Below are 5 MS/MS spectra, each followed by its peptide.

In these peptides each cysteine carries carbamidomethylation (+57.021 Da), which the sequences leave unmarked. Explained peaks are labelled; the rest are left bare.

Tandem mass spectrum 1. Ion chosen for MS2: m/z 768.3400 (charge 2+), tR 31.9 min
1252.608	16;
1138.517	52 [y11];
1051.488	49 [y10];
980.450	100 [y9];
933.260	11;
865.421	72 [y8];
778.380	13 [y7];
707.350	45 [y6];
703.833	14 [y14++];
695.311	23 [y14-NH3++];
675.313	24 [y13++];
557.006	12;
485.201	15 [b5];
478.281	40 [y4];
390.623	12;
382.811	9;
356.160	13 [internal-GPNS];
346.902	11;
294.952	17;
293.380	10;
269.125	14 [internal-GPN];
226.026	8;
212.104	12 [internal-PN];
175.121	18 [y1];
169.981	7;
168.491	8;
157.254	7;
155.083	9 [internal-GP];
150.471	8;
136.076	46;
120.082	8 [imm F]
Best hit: [Acetyl]-SGPNSADSANDGFVR - very high, 99%
Mass error: +0.4 ppm
Matched intensity: 74%
Organism: Homo sapiens
Measured neutral mass: 1534.665 Da

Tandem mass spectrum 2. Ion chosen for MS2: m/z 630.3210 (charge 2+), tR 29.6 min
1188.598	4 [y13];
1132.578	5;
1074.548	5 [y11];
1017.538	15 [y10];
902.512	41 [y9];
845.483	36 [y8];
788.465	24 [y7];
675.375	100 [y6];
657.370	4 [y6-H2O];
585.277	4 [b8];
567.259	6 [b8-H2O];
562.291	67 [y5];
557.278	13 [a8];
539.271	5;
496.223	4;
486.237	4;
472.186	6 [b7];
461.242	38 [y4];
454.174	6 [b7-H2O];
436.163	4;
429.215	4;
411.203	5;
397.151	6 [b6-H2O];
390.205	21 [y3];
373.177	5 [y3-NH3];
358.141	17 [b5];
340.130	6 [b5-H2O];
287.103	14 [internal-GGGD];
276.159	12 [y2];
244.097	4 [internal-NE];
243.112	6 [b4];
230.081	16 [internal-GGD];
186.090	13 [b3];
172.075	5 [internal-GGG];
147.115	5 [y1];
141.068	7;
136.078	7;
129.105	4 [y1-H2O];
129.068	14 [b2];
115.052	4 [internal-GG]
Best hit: AGGGDGGILTANEK - very high, 99%
Mass error: +9.6 ppm
Matched intensity: 92%
Organism: Homo sapiens
Measured neutral mass: 1258.627 Da

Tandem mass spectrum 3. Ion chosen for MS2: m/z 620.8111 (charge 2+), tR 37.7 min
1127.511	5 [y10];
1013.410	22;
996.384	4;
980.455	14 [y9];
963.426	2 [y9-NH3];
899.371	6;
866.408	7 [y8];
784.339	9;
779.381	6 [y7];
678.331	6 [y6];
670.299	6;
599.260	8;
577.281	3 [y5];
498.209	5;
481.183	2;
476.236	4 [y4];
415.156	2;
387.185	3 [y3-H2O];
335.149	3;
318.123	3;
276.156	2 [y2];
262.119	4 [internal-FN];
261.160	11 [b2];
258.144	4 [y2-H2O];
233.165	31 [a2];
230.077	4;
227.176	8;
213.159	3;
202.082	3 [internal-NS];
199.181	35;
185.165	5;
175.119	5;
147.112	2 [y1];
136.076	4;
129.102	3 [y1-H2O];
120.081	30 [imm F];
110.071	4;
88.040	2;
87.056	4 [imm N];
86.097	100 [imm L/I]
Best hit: IFNSTTTAEEK - very high, 99%
Mass error: +7.5 ppm
Matched intensity: 64%
Organism: Homo sapiens
Measured neutral mass: 1239.608 Da

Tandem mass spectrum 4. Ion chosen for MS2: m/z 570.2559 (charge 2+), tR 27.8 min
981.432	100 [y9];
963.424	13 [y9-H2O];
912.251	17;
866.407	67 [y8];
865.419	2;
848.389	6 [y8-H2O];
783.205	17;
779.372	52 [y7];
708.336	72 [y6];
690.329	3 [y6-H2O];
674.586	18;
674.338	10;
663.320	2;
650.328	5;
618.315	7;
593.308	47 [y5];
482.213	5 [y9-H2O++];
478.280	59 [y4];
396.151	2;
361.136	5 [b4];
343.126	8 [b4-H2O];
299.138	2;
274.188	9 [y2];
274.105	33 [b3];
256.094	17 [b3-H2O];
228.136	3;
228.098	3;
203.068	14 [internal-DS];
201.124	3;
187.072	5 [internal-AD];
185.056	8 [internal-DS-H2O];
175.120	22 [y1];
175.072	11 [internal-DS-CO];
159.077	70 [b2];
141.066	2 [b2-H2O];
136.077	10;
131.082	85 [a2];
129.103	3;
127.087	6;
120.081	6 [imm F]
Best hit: SADSAN[Deamidated]DGFVR - very high, 99%
Mass error: +7.2 ppm
Matched intensity: 87%
Organism: Homo sapiens
Measured neutral mass: 1138.497 Da

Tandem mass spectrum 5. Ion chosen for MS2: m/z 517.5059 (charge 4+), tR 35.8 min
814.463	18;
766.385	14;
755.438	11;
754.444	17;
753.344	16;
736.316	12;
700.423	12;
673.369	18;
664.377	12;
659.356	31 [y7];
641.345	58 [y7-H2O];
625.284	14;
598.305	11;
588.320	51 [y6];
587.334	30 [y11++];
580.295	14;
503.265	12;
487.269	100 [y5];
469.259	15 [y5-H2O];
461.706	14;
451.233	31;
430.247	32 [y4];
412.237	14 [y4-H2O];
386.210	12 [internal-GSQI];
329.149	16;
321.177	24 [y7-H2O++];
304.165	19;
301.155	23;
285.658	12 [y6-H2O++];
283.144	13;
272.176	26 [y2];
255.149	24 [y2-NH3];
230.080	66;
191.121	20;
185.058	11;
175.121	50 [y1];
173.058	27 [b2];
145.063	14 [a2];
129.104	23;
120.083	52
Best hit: DGSQITYEKCLIATGGTPR - high, 90%
Mass error: -7.6 ppm
Matched intensity: 53%
Organism: Homo sapiens
Measured neutral mass: 2065.994 Da

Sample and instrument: Sample source (organism): Homo sapiens. The peptide ions were fragmented by HCD.